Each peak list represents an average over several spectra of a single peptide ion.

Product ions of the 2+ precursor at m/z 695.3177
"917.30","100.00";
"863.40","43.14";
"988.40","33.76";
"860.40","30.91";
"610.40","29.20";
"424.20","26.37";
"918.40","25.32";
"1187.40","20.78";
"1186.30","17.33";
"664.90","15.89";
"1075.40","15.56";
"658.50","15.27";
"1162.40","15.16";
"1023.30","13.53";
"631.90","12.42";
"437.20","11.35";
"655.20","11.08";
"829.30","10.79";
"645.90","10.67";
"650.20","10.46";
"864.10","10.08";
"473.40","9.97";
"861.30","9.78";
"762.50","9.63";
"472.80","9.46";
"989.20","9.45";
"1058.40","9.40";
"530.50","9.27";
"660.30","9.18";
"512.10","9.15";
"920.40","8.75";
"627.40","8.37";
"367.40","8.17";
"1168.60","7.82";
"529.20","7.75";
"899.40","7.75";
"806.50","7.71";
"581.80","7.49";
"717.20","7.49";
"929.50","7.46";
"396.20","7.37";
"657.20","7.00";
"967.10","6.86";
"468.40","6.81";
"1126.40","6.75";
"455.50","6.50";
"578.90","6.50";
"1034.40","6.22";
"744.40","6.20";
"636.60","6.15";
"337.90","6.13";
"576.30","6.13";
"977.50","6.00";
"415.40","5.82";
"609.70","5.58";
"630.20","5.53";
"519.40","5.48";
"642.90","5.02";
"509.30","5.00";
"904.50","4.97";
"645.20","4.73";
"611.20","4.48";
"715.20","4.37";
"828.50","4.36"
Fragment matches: y4 424.20 | y6 +GE 610.40 | y8 +YS 860.40 | y9 +G 917.30 | y10 +A 988.40 | y11 +S 1075.40 | y12 +S 1162.40 | y12 2+ 581.80 | b6 473.40 | b12 1023.30 | b13 +Y 1186.30 | y9-H2O 899.40 | y11-NH3 1058.40 | b7-H2O 512.10 | y8 M+1 861.30 | y9 M+1 918.40
Ranked matches:
#1 GAVSSAGYSGEGYGK [0.99]
Modifications: none
Calculated monoisotopic mass: 1388.6208 Da
Bonds covered: 9 of 14
Source protein: Uncharacterized protein C23H3.15c (SPAC23H3.15c, P78890)

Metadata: The sample analysed here came from Schizosaccharomyces pombe. Fragmentation was carried out by CID. MS2 resolution: low (0.5 m/z tolerance).